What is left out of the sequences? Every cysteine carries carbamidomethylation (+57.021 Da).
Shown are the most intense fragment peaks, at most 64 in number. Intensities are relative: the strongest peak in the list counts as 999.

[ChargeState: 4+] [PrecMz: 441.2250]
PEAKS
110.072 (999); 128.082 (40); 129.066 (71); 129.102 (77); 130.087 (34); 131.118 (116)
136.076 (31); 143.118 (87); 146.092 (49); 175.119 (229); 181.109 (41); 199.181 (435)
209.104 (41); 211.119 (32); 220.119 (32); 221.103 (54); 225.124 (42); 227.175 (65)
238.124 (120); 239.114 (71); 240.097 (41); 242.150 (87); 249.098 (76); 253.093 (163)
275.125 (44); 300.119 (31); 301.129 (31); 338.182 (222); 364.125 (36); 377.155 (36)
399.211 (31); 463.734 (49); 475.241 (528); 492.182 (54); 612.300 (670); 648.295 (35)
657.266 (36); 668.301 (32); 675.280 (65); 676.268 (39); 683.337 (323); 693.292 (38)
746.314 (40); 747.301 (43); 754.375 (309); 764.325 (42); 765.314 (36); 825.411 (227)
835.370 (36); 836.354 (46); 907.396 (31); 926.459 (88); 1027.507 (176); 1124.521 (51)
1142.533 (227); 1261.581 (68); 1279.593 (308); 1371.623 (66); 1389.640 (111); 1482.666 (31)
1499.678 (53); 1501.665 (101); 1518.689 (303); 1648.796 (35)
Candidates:
- LLQQHDTTAAAHHYR (prob. 0.99)
Modified residues: none
Molecular formula: C76H116N26O23
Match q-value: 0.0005
Measured neutral mass: 1760.871 Da
Stretches of unproven order: none
Annotation:
H immonium: 110.072
Y immonium: 136.076
y1: 175.119
AH-CO internal: 181.109
a2: 199.181
AH internal: 209.104
b2: 227.175
y3++: 238.124
LQ internal: 242.150
HD internal: 253.093
HH internal: 275.125
HY internal: 301.129
y2: 338.182
y8++: 463.734
y3: 475.241
y4: 612.300
y5: 683.337
y6: 754.375
y7: 825.411
y8: 926.459
y9: 1027.507
y10-H2O: 1124.521
y10: 1142.533
y11-H2O: 1261.581
y11: 1279.593
y12-H2O: 1389.640
y13-NH3: 1518.689
y14: 1648.796

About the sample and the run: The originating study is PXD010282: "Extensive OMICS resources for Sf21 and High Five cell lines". The study covers Spodoptera frugiperda and Trichoplusia ni. Sample details: strain: Sf21; material: cells; extract: tryptic peptides, high pH reversed-phase prefractionated; method: MaxQuant Andromeda peak list, HCD FTMS. The proteins underwent trypsin digestion. Where isotope peaks gave a fragment's charge, it was converted to its singly charged m/z.